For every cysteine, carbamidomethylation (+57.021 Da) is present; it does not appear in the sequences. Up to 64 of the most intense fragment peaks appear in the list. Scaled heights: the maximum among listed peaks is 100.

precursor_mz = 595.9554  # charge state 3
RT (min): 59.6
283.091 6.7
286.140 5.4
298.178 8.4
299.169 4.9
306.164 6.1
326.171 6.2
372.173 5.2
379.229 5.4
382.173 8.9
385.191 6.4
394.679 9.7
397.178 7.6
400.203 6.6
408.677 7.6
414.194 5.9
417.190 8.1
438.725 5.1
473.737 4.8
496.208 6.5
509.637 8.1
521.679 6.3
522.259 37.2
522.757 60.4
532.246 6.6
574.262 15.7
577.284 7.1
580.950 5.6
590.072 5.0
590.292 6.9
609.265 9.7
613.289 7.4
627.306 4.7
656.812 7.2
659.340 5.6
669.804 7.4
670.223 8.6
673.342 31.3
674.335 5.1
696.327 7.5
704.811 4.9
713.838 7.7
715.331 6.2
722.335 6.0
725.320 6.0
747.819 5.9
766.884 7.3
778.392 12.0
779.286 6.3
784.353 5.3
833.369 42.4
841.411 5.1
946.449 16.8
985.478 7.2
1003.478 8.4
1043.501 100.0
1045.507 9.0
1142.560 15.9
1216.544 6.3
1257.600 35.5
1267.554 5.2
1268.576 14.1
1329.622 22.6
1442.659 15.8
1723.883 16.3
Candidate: ETLNADVPLCVDHFR
Estimated confidence: 0.99
Runners-up: none found
Mods: only the fixed ones
Elemental formula: C77H120N22O25S
Theoretical neutral mass: 1784.8516 Da
Share of listed intensity explained: 49%
Bond coverage: 9 of 14
Measured neutral mass: 1784.844 Da
Ion assignments:
int ADV	286.140
int LNA	299.169
b3-H2O	326.171
y6-NH3++	408.677
int LNAD	414.194
y6++	417.190
y7++	473.737
y8++	522.259
y4	574.262
prec-NH3+++	590.292
y5	673.342
y13++	778.392
y6	833.369
y7	946.449
y8	1043.501
y9	1142.560
y10	1257.600
y12	1442.659

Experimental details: The sample was digested using trypsin. The instrument in this experiment was timsTOF Pro.